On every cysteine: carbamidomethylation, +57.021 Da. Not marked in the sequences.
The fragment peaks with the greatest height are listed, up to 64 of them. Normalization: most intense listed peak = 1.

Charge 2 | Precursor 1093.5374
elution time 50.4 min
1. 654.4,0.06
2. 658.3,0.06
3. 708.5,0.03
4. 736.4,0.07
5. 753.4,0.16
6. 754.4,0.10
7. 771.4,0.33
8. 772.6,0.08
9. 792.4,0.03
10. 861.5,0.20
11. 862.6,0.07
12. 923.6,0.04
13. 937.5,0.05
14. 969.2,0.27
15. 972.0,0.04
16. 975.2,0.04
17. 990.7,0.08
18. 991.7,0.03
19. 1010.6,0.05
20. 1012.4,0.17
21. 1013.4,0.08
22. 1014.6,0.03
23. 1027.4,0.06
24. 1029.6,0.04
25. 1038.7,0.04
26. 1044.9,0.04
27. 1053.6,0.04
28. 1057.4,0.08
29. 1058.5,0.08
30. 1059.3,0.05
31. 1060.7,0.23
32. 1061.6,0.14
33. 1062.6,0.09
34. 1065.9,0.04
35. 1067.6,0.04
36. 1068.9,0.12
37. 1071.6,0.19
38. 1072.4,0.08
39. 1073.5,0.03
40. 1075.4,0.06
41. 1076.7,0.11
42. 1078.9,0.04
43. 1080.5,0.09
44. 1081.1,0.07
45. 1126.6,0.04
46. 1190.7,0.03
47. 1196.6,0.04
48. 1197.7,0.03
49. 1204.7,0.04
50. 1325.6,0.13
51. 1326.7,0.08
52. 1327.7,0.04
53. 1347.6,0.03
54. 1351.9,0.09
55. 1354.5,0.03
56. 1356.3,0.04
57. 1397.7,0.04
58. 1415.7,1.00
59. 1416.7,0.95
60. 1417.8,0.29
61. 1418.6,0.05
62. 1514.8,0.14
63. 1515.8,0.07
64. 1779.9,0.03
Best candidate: LAETQEVPQEAEPVEELM[+15.9949]K
Conf.: probable, 90%
Could also be: none
Mods: oxidation on M18; Calculated monoisotopic mass: 2185.0460 Da; Intensity explained: 54%; Bonds covered: 7 of 18; Taxon: Mus musculus; Observed mass: 2185.060 Da; Residues whose order the peaks leave open: L1-E6, P8-Q9, P13-E16, L17-K19
Peak assignments: [(654.4, "b6-H2O"), (708.5, "y12^2+"), (753.4, "b7-H2O"), (771.4, "b7"), (772.6, "b7 13C"), (861.5, "y7"), (862.6, "y7 13C"), (990.7, "y8"), (991.7, "y8 13C"), (1061.6, "y9"), (1062.6, "y9 13C"), (1190.7, "y10"), (1196.6, "b11"), (1197.7, "b11 13C"), (1325.6, "b12"), (1326.7, "b12 13C"), (1397.7, "y12-H2O"), (1415.7, "y12"), (1416.7, "y12 13C"), (1514.8, "y13"), (1515.8, "y13 13C"), (1779.9, "b16")]

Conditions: Taxon: Mus musculus. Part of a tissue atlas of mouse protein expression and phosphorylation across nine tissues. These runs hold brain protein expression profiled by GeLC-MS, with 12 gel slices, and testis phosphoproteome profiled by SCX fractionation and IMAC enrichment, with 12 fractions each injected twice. Experimental condition: run type: fraction series; material: brain; extract: whole proteome, in-gel tryptic digest; fraction: 2. Digestion: trypsin. Spectra were recorded on LTQ Orbitrap using CID fragmentation. Fragment m/z values are accurate only to about 0.5.